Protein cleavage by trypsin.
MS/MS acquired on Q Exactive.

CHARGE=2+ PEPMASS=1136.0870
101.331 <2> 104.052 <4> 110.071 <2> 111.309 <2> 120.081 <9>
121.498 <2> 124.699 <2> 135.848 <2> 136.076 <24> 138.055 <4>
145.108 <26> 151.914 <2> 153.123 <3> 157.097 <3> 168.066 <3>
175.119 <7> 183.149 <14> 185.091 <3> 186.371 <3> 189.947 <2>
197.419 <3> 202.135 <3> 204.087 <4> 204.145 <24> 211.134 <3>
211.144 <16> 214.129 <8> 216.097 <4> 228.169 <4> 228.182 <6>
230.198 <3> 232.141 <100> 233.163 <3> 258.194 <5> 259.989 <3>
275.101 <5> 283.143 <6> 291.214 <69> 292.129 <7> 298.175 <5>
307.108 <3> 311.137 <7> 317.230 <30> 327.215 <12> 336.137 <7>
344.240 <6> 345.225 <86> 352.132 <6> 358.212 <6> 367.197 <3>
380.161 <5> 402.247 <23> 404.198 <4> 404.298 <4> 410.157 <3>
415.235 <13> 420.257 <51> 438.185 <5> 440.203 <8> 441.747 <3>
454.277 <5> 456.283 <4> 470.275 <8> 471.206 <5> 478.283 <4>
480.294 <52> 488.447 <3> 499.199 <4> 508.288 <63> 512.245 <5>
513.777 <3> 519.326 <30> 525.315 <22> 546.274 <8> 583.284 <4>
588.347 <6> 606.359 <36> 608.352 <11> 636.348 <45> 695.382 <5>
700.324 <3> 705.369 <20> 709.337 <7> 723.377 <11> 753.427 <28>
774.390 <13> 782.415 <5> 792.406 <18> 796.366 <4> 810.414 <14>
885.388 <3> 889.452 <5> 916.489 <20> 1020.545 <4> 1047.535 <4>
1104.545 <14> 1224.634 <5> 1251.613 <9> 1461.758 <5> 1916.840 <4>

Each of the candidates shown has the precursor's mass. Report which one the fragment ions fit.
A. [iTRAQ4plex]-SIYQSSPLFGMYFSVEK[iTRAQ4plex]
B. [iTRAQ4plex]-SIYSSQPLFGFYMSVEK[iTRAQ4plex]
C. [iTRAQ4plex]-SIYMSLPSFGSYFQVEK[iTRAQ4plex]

Candidate A.

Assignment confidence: 99%
What each peak is: y1 at 291.214, y2 at 420.257, y3 at 519.326, y4 at 606.359, y5 at 753.427, y6 at 916.489, y7 at 1047.535, y8 at 1104.545, y9 at 1251.613, y11 at 1461.758, b1 at 232.141, b2 at 345.225, b3 at 508.288, b4 at 636.348, b5 at 723.377, b6 at 810.414, b8 at 1020.545, b10 at 1224.634, y2-H2O at 402.247, y4-H2O at 588.347, b2-H2O at 327.215, b5-H2O at 705.369, b6-H2O at 792.406, b7-H2O at 889.452, a1 at 204.145, a2 at 317.230, a3 at 480.294, a4 at 608.352, a5 at 695.382, a6 at 782.415, int SP-CO at 157.097, int PL-CO at 183.149, int SP at 185.091, int PL at 211.144, int QS at 216.097, int YF-CO at 283.143, int YQ at 292.129, int SPL at 298.175, int YF at 311.137, int FGM at 336.137, int GMY at 352.132, int PLF at 358.212, int PLFG at 415.235, int FGMY at 499.199, int PLFGM at 546.274, int PLFGMY at 709.337, imm M at 104.052, imm F at 120.081, imm Y at 136.076, whole tag at 145.108